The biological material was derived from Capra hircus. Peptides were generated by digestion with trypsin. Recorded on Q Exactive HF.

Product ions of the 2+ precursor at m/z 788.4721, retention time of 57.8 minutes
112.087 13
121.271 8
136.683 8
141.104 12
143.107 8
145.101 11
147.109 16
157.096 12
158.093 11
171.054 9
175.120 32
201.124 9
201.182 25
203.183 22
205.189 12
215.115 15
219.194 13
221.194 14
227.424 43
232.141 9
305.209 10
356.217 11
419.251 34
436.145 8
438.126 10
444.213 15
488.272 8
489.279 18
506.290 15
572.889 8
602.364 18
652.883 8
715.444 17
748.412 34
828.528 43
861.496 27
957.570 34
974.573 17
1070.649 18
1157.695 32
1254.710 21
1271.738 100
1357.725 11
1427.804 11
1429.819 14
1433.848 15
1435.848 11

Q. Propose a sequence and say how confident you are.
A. [+304.2054]-NSLEILLGSIGR
Match confidence: very high, 99%
Alternative assignments: -

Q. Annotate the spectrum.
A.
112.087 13 Imm-R-NH3
121.271 8 ?
136.683 8 ?
141.104 12 ?
143.107 8 ?
145.101 11 ?
147.109 16 ?
157.096 12 ?
158.093 11 y1-NH3
171.054 9 ?
175.120 32 y1
201.124 9 internal SL
201.182 25 ?
203.183 22 ?
205.189 12 ?
215.115 15 y2-NH3
219.194 13 ?
221.194 14 ?
227.424 43 ?
232.141 9 y2
305.209 10 ?
356.217 11 internal LEI
419.251 34 b1
436.145 8 ?
438.126 10 ?
444.213 15 ?
488.272 8 b2-H2O
489.279 18 y5
506.290 15 b2
572.889 8 ?
602.364 18 y6
652.883 8 ?
715.444 17 y7
748.412 34 b4
828.528 43 y8
861.496 27 b5
957.570 34 y9
974.573 17 b6
1070.649 18 y10
1157.695 32 y11
1254.710 21 ?
1271.738 100 ?
1357.725 11 ?
1427.804 11 ?
1429.819 14 ?
1433.848 15 ?
1435.848 11 ?